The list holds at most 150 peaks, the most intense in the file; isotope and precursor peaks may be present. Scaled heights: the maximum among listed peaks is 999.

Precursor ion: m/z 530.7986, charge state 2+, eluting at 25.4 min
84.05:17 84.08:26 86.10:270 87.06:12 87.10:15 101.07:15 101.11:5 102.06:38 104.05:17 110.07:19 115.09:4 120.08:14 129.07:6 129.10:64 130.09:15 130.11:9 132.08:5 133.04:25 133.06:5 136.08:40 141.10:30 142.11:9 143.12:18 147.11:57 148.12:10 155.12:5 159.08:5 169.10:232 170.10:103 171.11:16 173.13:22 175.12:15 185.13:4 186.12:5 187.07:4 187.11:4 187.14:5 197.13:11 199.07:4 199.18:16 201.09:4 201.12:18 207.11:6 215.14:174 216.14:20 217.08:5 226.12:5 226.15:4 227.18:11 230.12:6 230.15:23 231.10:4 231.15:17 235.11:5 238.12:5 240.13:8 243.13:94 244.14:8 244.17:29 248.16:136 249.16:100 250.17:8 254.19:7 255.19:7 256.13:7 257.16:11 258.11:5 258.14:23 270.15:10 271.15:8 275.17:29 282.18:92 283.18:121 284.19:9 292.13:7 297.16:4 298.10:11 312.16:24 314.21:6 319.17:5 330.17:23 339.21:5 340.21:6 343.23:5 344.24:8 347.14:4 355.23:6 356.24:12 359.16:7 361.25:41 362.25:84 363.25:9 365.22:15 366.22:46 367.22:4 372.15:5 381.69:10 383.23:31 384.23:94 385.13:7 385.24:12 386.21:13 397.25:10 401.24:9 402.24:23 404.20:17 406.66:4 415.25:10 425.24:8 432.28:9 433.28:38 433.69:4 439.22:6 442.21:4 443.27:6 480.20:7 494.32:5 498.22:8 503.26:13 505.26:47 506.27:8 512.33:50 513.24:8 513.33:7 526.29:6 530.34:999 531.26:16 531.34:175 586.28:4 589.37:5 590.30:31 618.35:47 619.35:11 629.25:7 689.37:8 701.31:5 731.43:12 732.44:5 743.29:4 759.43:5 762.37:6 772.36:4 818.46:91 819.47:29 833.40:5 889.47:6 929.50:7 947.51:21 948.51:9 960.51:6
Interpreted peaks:
- 147.11: y(1)+ +K
- 275.17: y(2)+ +Q
- 505.26: y(4)+ +TE
- 618.35: y(5)+ +I
- 731.43: y(6)+ +I
- 366.22: y(6)++
- 818.46: y(7)+ +S
- 947.51: y(8)+ +E
- 243.13: b(2)+ +LE
- 330.17: b(3)+ +S
- 129.10: y(1)-H2O+
- 130.09: y(1)-NH3+
- 257.16: y(2)-H2O+
- 258.14: y(2)-NH3+
- 386.21: y(3)-H2O+
- 929.50: y(8)-H2O+
- 312.16: b(3)-H2O+
- 425.24: b(4)-H2O+
- 215.14: a(2)+
- 314.21: internal SII
- 359.16: internal TEQ
- 415.25: internal SIIT
- 84.05: imm(E-H2O)
- 84.08: imm(K-NH3)
- 86.10: imm(L/I)
- 101.07: imm(Q)
- 101.11: imm(K)
- 102.06: imm(E)
- 87.10: imm(L/I) isotope
- 130.11: y(1)-H2O+ isotope
- 148.12: y(1)+ isotope
- 216.14: a(2)+ isotope
- 244.14: b(2)+ isotope
- 506.27: y(4)+ isotope
- 619.35: y(5)+ isotope
- 732.44: y(6)+ isotope
- 819.47: y(7)+ isotope
- 948.51: y(8)+ isotope
Potential peptides: {"LESIITEQK": 0.99}
Mods: none
Formula: C46H81N11O17
Intensity explained: 29%
Cleavages seen: 7 of 8
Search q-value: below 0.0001
Taxon: Photorhabdus laumondii

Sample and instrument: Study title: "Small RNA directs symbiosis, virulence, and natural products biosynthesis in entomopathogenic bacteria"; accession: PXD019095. The analysed material came from Photorhabdus laumondii. Proteolysis was carried out with trypsin. Instrument for these spectra: Q Exactive.